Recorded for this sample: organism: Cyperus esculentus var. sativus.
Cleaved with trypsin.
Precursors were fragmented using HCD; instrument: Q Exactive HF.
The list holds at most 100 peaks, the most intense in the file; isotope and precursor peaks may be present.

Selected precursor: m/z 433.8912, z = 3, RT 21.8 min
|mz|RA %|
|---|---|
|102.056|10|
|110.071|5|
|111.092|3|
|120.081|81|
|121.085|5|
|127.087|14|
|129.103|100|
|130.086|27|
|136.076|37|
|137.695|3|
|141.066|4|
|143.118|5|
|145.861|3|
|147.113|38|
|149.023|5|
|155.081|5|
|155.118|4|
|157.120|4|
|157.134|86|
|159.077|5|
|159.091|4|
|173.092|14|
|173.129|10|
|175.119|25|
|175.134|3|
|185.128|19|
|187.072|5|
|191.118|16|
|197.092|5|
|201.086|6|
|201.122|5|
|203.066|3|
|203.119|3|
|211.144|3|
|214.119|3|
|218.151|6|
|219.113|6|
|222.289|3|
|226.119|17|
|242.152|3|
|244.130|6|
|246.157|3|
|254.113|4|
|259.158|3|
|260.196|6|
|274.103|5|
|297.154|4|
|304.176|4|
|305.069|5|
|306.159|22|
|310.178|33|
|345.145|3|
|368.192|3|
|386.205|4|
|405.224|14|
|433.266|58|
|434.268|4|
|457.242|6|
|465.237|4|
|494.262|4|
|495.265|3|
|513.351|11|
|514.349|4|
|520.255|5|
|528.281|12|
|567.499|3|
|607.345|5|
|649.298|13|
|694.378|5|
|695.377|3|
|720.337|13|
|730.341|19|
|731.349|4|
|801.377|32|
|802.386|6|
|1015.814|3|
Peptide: ALADKASDAFYK - 99%
Modified residues: none | Calculated monoisotopic mass: 1298.6507 Da | Neutral mass: 1298.652 Da | Order not fixed by the main ion series: A1-L2, A3-D4, S7-D8
Assigned peaks: 129.103 y1-H2O; 157.134 a2; 120.081 imm. F; 147.113 y1; 136.076 imm. Y; 310.178 y2; 801.377 y7; 130.086 y1-NH3; 730.341 y6; 185.128 b2; 191.118 int. AF-CO; 528.281 y4; 219.113 int. AF; 457.242 y3; 244.130 int. DK; 802.386 y7 isotope; 159.077 int. AS; 274.103 int. ASD; 121.085 imm. F isotope; 187.072 int. AD; 731.349 y6 isotope; 141.066 int. AS-H2O; 465.237 y8++; 386.205 int. ADKA; 203.066 int. SD